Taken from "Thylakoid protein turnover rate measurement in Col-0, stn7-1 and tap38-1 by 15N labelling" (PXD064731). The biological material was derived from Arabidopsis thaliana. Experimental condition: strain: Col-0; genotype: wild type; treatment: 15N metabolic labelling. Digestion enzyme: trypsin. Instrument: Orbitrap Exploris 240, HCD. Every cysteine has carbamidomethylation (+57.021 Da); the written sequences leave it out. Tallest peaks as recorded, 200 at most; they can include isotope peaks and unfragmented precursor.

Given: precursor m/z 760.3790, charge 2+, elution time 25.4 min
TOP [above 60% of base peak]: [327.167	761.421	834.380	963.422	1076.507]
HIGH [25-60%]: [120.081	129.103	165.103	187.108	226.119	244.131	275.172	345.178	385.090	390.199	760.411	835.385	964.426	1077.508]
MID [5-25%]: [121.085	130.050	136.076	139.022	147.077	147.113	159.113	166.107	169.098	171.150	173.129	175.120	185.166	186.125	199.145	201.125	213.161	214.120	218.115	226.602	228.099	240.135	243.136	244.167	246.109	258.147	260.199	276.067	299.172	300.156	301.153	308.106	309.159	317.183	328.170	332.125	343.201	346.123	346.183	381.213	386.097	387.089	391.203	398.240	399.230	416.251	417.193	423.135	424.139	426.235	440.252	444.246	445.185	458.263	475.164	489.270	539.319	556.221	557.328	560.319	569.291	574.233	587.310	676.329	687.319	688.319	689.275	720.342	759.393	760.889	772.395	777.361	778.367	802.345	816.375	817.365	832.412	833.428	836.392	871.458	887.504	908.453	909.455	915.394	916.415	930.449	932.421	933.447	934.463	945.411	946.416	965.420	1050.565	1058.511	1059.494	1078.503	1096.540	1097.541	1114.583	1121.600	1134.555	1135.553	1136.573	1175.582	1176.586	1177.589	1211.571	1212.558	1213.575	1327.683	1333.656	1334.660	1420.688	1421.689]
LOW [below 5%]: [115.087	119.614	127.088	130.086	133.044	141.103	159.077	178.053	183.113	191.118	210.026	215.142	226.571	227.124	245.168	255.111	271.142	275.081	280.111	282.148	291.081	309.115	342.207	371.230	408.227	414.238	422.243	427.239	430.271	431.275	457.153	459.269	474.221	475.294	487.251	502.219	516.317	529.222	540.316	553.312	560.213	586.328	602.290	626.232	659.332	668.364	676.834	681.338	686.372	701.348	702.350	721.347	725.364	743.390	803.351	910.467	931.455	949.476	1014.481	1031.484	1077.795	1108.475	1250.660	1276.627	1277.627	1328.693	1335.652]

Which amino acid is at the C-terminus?
Glutamine, written Q.

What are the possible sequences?
1. VSGTVLEGGCAVDKQ (0.99)

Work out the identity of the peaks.
147.077 -> y1, 275.172 -> y2, 390.199 -> y3, 489.270 -> y4, 720.342 -> y6, 777.361 -> y7, 834.380 -> y8, 963.422 -> y9, 1076.507 -> y10, 1175.582 -> y11, 1276.627 -> y12, 1333.656 -> y13, 1420.688 -> y14, 187.108 -> b2, 244.131 -> b3, 345.178 -> b4, 444.246 -> b5, 557.328 -> b6, 686.372 -> b7, 743.390 -> b8, 1031.484 -> b11, 130.050 -> y1-NH3, 258.147 -> y2-NH3, 816.375 -> y8-H2O, 817.365 -> y8-NH3, 945.411 -> y9-H2O, 1058.511 -> y10-H2O, 1059.494 -> y10-NH3, 169.098 -> b2-H2O, 226.119 -> b3-H2O, 327.167 -> b4-H2O, 426.235 -> b5-H2O, 539.319 -> b6-H2O, 668.364 -> b7-H2O, 159.113 -> a2, 317.183 -> a4, 416.251 -> a5, 159.077 -> GT internal, 173.129 -> TV-CO internal, 183.113 -> TV-H2O internal, 185.166 -> VL-CO internal, 201.125 -> TV internal, 213.161 -> VL internal, 228.099 -> SGT-H2O internal, 243.136 -> LE internal, 246.109 -> SGT internal, 275.081 -> GGC internal, 282.148 -> LEG-H2O internal, 300.156 -> LEG internal, 343.201 -> VDK internal, 371.230 -> GTVL internal, 414.238 -> AVDK internal, 133.044 -> imm(C(cam)), 227.124 -> b3-H2O iso1, 328.170 -> b4-H2O iso1, 346.183 -> b4 iso1, 391.203 -> y3 iso1, 427.239 -> b5-H2O iso1, 721.347 -> y6 iso1, 778.367 -> y7 iso1, 835.385 -> y8 iso1, 836.392 -> y8 iso2, 946.416 -> y9-H2O iso1, 964.426 -> y9 iso1, 1077.508 -> y10 iso1, 1078.503 -> y10 iso2, 1176.586 -> y11 iso1, 1177.589 -> y11 iso2, 1277.627 -> y12 iso1, 1334.660 -> y13 iso1, 1335.652 -> y13 iso2, 1421.689 -> y14 iso1

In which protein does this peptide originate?
Chloroplast processing peptidase (PLSP1, Q8H0W1), residues 277 to 291 (not unique: other genes encoding it, 4).

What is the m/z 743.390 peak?
m/z 743.390 is b8: the first 8 residues (VSGTVLEG), charge 1+.

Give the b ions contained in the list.
b2, b3, b4, b5, b6, b7, b8 and b11.